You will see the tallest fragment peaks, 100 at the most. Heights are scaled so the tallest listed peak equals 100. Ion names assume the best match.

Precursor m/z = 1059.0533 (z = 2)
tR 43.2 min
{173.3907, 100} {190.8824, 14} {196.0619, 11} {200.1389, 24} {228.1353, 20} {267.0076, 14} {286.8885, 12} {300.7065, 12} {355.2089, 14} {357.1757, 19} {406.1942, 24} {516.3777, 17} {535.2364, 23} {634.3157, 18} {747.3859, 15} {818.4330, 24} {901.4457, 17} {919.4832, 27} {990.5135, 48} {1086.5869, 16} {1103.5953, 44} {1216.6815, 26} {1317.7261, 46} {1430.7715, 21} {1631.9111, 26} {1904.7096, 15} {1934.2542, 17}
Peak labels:
406.1942: y4
535.2364: y5
634.3157: y6
747.3859: y7
818.4330: y8
919.4832: y9
990.5135: y10
1103.5953: y11
1216.6815: y12
1317.7261: y13
1631.9111: y17
228.1353: b2
357.1757: b3
1086.5869: y11-NH3
200.1389: a2
Best match: NIEEGGSLTILATALVEN(+0.98)GSK [probable]
Error: +1.0 ppm; Bond coverage: 13 of 20; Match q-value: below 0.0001; Protein match: Transcription termination factor Rho (rho, A0A0D8FWA6); Organism: Ferrimicrobium acidiphilum; Precursor neutral mass: 2116.092 Da

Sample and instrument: Organism of origin: Ferrimicrobium acidiphilum DSM 19497. Experimental condition: run type: fraction series; strain: DSM 19497; material: cells; fraction: basic reverse phase fraction 10. The peptides come from proteins digested with trypsin. Instrument and fragmentation method: Orbitrap Fusion, HCD.